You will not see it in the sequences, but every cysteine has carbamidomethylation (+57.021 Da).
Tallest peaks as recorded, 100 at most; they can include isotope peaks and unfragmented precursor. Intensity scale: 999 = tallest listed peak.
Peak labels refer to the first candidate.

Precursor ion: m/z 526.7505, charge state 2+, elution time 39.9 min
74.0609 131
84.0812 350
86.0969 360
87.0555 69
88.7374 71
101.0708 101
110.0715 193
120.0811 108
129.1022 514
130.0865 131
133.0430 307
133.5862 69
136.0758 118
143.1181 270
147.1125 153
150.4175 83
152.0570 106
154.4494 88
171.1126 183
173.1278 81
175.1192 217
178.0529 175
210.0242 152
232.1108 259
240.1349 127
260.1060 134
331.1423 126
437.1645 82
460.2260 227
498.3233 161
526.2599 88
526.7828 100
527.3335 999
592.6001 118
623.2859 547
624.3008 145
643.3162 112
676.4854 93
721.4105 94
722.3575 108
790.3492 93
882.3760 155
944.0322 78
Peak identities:
y1 +R	175.12
y5	460.23
y6 +Y	623.29
y7 +V	722.36
y8 +C	882.38
b2 +AV	171.11
b3 +C	331.14
a2	143.12
N immonium	87.06
C(cam) immonium	133.04
Y immonium	136.08
Peptide: AVCVYGGGNR (99%)
Mods: only the fixed ones; Chemical formula: C43H69N15O14S; Precursor mass error: -0.4 ppm; Explained intensity: 30%; Backbone bonds with an ion: 5 of 9; From protein: RNA helicase (Dmel\CG7878, Q7K4L8); Location: 387-396

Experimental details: Sample source (organism): Drosophila melanogaster. The study maps in vivo protein partners of Dicer-2 in adult fruit flies by anti-GFP immunoprecipitation and mass spectrometry. Dicer-2 null flies complemented with wild-type, helicase-mutant or RNase III-mutant GFP::Dicer-2 were compared with control lines (wild-type and GFP-expressing) after mock (TRIS) or Drosophila C virus injection, in triplicate. Recorded for this sample: material: whole adult flies; extract: anti-GFP immunoprecipitate. The protease here was trypsin. Analysis was carried out on Q Exactive.